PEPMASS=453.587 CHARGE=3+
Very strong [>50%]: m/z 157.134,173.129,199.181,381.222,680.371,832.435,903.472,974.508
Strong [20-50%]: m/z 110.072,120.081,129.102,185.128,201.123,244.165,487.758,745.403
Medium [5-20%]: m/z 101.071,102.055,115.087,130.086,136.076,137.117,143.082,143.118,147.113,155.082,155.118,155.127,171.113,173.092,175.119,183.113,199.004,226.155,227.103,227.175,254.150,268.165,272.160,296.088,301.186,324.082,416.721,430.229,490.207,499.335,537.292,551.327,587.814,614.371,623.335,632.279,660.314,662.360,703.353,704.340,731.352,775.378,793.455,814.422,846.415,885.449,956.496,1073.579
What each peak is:
| m/z | ion |
|---|---|
| 115.087 | internal AA-CO |
| 129.102 | y1-H2O |
| 130.086 | y1-NH3 |
| 143.082 | internal AA |
| 143.118 | internal VA-CO |
| 147.113 | y1 |
| 155.082 | internal AT-H2O |
| 157.134 | a2 |
| 171.113 | internal VA |
| 173.092 | internal AT |
| 173.129 | internal TV-CO |
| 183.113 | internal TV-H2O |
| 185.128 | b2 |
| 201.123 | internal TV |
| 226.155 | y2-H2O |
| 244.165 | y2 |
| 254.150 | internal ATV-H2O |
| 268.165 | b3-H2O |
| 272.160 | internal ATV |
| 416.721 | y7 2+ |
| 487.758 | y9 2+ |
| 490.207 | internal SMDR |
| 499.335 | y4 |
| 537.292 | y10 2+ |
| 587.814 | y11 2+ |
| 623.335 | y12 2+ |
| 814.422 | y7-H2O |
| 832.435 | y7 |
| 903.472 | y8 |
| 956.496 | y9-H2O |
| 974.508 | y9 |
| 1073.579 | y10 |
Candidate peptides:
1) LATVAASMDRVPK 99%
Modifications: none; Chemical formula: C58H103N17O18S; Theoretical neutral mass: 1357.7388 Da; Intensity explained: 61%; Backbone bonds with an ion: 9 of 12; Protein match: Enhancer of polycomb homolog 2 (EPC2, Q52LR7); Neutral mass: 1357.739 Da

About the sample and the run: Sample species: Homo sapiens. The sample: strain: HEK293; material: cells; extract: total proteome; method: SILAC labelling; fraction: 04. The peptides result from digestion with trypsin. Fragmentation method: HCD.